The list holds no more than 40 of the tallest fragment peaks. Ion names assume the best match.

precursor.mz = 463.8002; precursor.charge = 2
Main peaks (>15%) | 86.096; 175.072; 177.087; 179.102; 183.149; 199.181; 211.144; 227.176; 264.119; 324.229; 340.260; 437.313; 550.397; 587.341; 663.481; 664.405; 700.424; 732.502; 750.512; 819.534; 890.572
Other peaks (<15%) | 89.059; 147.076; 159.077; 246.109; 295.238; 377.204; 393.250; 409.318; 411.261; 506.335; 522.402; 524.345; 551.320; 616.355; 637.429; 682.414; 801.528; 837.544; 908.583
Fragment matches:
m/z 86.096: imm(L/I)
m/z 147.076: int SS-CO
m/z 159.077: y(2)-H2O
m/z 175.072: int SS
m/z 177.087: y(2)
m/z 183.149: int LP-CO
m/z 199.181: a(2)
m/z 211.144: int LP
m/z 227.176: b(2)
m/z 246.109: y(3)-H2O
m/z 264.119: y(3)
m/z 324.229: int LLP
m/z 340.260: b(3)
m/z 377.204: y(4)
m/z 409.318: a(4)
m/z 411.261: int PILS
m/z 437.313: b(4)
m/z 522.402: a(5)
m/z 550.397: b(5)
m/z 587.341: y(6)
m/z 663.481: b(6)
m/z 682.414: y(7)-H2O
m/z 700.424: y(7)
m/z 732.502: b(7)-H2O
m/z 750.512: b(7)
m/z 819.534: b(8)-H2O
m/z 837.544: b(8)
Proposed peptide: LLLPILSSA
Chance of being right: 99%
Close rivals: none
Modified residues: none
Molecular formula: C44H79N9O12
Bond coverage: 7 of 8
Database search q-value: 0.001
Source protein: Discoidin domain-containing receptor 2 (DDR2, Q16832)
Protein positions: 13-21
Stretches of unproven order: none

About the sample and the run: The sample analysed here came from Homo sapiens. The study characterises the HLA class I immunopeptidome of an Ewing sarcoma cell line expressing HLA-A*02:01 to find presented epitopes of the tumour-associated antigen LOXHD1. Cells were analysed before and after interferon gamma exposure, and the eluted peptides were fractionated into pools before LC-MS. Experimental condition: run type: fraction series; strain: SK-N-MC expressing HLA-A*02:01; material: cells; health: Ewing sarcoma; treatment: untreated; extract: HLA class I peptides (bb7.2 immunoprecipitation); fraction: 2. The experiment did not involve protease digestion of the sample. The experiment used Orbitrap Fusion as its mass spectrometer.